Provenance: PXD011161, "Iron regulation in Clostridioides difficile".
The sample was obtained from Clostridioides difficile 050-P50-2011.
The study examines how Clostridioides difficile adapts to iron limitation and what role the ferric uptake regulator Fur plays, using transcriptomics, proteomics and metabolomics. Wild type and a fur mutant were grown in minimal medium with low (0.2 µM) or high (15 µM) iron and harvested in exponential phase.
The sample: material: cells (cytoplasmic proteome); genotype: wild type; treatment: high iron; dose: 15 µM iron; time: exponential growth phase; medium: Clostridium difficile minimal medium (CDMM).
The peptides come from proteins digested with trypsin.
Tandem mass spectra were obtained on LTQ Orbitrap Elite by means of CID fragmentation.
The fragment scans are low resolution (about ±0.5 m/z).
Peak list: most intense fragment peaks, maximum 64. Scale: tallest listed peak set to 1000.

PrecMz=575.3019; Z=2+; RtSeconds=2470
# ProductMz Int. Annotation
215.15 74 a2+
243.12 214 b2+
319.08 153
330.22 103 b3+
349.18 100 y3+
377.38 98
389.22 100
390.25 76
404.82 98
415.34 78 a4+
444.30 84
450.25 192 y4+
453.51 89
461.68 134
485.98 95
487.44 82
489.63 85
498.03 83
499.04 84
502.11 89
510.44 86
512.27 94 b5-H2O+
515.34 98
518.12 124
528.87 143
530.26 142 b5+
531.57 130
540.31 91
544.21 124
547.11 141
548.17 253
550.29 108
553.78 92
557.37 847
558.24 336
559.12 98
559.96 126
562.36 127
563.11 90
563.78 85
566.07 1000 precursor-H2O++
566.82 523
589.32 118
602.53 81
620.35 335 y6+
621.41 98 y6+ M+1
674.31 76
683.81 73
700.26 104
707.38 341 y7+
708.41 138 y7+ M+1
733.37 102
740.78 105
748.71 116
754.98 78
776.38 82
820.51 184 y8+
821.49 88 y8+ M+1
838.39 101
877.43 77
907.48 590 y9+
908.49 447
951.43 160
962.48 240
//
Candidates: {"LESISGITSDK": 0.99}
Mods: none | Error: -2.8 ppm | Explained intensity: 35% | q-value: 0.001 | Organism: Clostridioides difficile